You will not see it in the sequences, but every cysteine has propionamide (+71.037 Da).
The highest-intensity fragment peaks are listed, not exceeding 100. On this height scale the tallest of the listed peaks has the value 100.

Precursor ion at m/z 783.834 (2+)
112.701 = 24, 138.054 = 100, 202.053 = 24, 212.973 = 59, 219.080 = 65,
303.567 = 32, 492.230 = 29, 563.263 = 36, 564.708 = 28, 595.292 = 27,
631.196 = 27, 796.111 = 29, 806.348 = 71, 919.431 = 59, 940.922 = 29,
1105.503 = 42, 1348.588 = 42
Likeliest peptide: AM(ox)ENGEIDQASEEK, probability 90%
Formula: C61H99N17O29S
Monoisotopic mass: 1565.6515 Da
Share of listed intensity explained: 51%
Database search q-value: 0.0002
Source protein: Oxysterol-binding protein (OSBPL1A, A0A3Q1MG93)
Position in protein: 942-955
Peaks accounted for:
219.08 → b2
492.23 → y4
563.26 → y5
631.20 → b6-NH3
806.35 → y7
919.43 → y8
1105.50 → y10
1348.59 → y12

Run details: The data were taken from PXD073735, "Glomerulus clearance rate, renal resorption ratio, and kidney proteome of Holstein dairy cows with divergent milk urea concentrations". Sample from Bos taurus. The study asks why Holstein dairy cows with high milk urea concentrations have lower renal clearance of urea, uric acid and creatinine. It compares renal clearance and the kidney cortex and medulla proteome of 9 high-milk-urea cows with 9 low-milk-urea cows kept on the same diet. Sample details: strain: German Holstein; material: kidney cortex and medulla; medium: total mixed ration, 15% crude protein. The proteins had been digested by trypsin. Instrument: Q Exactive HF.